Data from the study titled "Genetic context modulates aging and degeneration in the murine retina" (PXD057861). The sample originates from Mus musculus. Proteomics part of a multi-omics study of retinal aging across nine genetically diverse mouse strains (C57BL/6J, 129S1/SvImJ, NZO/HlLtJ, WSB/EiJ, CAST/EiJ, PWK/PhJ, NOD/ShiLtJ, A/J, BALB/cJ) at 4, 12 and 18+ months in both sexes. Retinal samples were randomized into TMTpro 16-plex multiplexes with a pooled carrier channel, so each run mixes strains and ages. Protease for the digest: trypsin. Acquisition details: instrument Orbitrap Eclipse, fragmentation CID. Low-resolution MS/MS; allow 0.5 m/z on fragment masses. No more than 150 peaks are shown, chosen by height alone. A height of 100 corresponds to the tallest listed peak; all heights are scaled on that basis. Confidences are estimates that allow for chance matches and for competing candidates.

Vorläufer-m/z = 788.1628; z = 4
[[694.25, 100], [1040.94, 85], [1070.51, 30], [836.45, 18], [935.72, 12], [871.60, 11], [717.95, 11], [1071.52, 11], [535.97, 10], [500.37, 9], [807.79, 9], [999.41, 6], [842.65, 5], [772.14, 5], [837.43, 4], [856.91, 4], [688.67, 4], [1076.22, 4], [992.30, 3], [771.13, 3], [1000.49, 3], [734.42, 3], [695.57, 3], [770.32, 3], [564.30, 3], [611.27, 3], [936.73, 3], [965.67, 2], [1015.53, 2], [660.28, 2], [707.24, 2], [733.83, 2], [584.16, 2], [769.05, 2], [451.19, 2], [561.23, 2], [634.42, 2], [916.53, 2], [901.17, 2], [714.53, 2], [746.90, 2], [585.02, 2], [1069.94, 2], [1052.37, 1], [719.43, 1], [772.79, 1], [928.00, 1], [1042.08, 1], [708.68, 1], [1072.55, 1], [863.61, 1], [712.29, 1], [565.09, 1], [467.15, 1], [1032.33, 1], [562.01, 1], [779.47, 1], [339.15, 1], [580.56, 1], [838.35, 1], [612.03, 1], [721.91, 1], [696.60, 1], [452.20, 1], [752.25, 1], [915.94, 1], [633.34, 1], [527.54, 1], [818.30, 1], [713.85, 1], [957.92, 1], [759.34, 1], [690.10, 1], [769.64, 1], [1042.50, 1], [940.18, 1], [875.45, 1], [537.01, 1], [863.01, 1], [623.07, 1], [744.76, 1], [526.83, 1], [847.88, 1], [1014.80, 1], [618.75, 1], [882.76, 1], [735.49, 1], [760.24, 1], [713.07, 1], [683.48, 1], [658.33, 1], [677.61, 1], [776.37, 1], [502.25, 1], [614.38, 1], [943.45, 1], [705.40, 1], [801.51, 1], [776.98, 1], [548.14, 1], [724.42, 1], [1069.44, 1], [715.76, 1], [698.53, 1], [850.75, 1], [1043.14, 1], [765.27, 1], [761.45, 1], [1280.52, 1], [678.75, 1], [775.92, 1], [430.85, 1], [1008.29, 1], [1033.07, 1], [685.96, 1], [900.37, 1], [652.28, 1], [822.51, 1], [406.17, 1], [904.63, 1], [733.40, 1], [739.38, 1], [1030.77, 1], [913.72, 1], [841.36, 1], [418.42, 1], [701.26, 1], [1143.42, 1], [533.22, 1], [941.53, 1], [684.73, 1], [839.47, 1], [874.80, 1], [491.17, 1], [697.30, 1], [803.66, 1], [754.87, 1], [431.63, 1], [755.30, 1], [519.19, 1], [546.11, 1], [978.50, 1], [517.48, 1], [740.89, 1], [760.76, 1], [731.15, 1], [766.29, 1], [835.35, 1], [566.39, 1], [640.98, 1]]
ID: (+304.21)-TLDSDYAPLQQFFVVMEHC(+57.02)LK(+304.21) - very strong
PTMs: a TMTpro tag on the N-terminus, carbamidomethylation on C19 and a TMTpro tag on K21 | Monoisotopic mass: 3148.6223 Da | Mass error: -0.1 ppm | Explained intensity: 72% | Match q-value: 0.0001
Fragment assignments:
451.19: y(1)
564.30: y(2)
660.28: y(8)^2
733.83: y(9)^2
807.79: y(10)^2
871.60: y(11)^2
935.72: y(12)^2
992.30: y(13)^2
1040.94: y(14)^2
694.25: y(14)^3
1076.22: y(15)^2
717.95: y(15)^3
772.14: y(16)^3
836.45: b(5)
999.41: b(6)
500.37: b(6)^2
1070.51: b(7)
535.97: b(7)^2
769.05: b(11)^2
842.65: b(12)^2
965.67: b(14)^2
837.43: b(5)+i
1000.49: b(6)+i
1071.52: b(7)+i